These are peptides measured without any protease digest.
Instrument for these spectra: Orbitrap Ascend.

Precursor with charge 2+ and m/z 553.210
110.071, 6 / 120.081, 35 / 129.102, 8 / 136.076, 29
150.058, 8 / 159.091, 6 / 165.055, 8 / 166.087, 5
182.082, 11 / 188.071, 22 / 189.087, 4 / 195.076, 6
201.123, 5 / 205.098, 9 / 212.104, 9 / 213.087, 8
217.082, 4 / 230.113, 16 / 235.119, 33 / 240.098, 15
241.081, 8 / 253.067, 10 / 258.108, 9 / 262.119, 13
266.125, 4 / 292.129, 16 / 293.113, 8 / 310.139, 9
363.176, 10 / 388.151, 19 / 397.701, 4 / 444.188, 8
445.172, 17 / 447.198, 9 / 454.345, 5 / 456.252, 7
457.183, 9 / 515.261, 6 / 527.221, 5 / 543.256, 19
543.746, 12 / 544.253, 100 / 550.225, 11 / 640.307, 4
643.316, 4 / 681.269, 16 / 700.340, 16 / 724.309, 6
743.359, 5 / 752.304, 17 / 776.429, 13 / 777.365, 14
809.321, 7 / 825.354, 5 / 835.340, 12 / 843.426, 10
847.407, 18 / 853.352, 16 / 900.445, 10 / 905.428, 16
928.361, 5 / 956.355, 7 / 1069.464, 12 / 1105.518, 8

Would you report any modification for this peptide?
Nope.

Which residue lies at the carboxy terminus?
Methionine, written M.

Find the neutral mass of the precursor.
1104.405 Da, found by subtracting 1.00728 from the m/z and multiplying the difference by 2.

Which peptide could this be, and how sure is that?
RYDDMATCM
How sure: 99%

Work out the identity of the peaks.
136.08,imm Y
150.06,y1
253.07,y2
550.23,b4
681.27,b5
724.31,a6
752.30,b6
825.35,a7
835.34,b7-H2O
853.35,b7
928.36,a8
956.36,b8
Further peaks fit a co-eluting peptide: QEFGVPHQY, 2+, precursor 552.76. Ions: y1 182.08, b2 258.11, y2 310.14, y3 447.20, y4 544.25, y5 643.32, y6 700.34, y7 847.41